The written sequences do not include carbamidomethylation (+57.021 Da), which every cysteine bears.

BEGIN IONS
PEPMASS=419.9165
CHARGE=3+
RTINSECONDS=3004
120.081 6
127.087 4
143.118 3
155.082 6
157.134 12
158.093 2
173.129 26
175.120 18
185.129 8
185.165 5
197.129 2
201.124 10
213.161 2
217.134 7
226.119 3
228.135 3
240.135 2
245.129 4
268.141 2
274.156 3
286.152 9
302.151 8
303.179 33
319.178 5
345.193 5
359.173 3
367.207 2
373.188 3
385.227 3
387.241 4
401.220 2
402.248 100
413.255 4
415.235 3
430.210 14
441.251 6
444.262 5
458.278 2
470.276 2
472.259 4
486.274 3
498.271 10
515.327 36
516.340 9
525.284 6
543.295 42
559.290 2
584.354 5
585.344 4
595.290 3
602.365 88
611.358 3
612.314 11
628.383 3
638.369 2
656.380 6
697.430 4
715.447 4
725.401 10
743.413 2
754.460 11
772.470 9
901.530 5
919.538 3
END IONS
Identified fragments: 175.120 = y1 | 303.179 = y2 | 402.248 = y3 | 515.327 = y4 | 602.365 = y5 | 715.447 = y6 | 772.470 = y7 | 919.538 = y8 | 185.129 = b2 | 486.274 = b5 | 543.295 = b6 | 656.380 = b7 | 743.413 = b8 | 158.093 = y1-17 | 286.152 = y2-17 | 584.354 = y5-18 | 585.344 = y5-17 | 754.460 = y7-18 | 901.530 = y8-18 | 525.284 = b6-18 | 638.369 = b7-18 | 725.401 = b8-18 | 157.134 = a2 | 458.278 = a5 | 628.383 = a7 | 127.087 = internal-GP-28 | 155.082 = internal-GP | 173.129 = internal-LS-28 | 185.165 = internal-LV-28 | 201.124 = internal-LS | 213.161 = internal-LV | 217.134 = internal-PF-28 | 226.119 = internal-AGP | 228.135 = internal-VQ | 245.129 = internal-PF | 302.151 = internal-GPF | 359.173 = internal-GPFG | 373.188 = internal-AGPF | 415.235 = internal-PFGL | 120.081 = imm. F
Proposed sequence: IAGPFGLSLVQR
Match probability: 0.99
Alternative assignments: -
Modified residues: none | Protein match: 1-acylglycerol-3-phosphate O-acyltransferase ABHD5 (ABHD5, Q8WTS1) | Organism: Homo sapiens | Residues the ladder does not order: I1-A2, G3-P4

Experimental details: Sample source (organism): Homo sapiens. Digested with trypsin. The method of fragmentation was HCD.